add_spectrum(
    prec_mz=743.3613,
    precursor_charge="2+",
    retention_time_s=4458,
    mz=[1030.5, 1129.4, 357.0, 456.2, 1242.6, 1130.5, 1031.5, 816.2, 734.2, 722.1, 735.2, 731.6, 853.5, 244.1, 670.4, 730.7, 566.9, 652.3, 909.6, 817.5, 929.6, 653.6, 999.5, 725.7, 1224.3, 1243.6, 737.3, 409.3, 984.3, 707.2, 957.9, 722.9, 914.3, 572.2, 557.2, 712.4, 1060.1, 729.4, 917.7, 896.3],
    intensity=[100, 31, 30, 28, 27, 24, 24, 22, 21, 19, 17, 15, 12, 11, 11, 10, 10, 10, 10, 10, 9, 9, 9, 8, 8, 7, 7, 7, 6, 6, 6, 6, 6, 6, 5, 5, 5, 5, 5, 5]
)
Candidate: DQLVTIDEYFDK - 99%
Mods: none
Elemental formula: C67H100N14O24
Theoretical neutral mass: 1484.7035 Da
Precursor error: +3.1 ppm
Backbone bonds with an ion: 7 of 11
Protein: DUF3298 domain-containing protein (SAMN02745229_00497, A0A1M5T6U7)
Location: 368-379
Organism: Butyrivibrio fibrisolvens
Observed mass: 1484.708 Da
Fragment ions: 244.1 -> b(2); 357.0 -> b(3); 409.3 -> y(3); 456.2 -> b(4); 557.2 -> b(5); 572.2 -> y(4); 652.3 -> b(6)-H2O; 670.4 -> b(6); 734.2 -> p-H2O^2; 816.2 -> y(6); 896.3 -> b(8)-H2O; 914.3 -> b(8); 929.6 -> y(7); 1030.5 -> y(8); 1031.5 -> y(8)+i; 1129.4 -> y(9); 1130.5 -> y(9)+i; 1242.6 -> y(10); 1243.6 -> y(10)+i

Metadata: Recorded for this sample: medium: YCFA medium. Proteolysis: trypsin. Fragmentation method: CID. The fragment scans are low resolution (about ±0.5 m/z).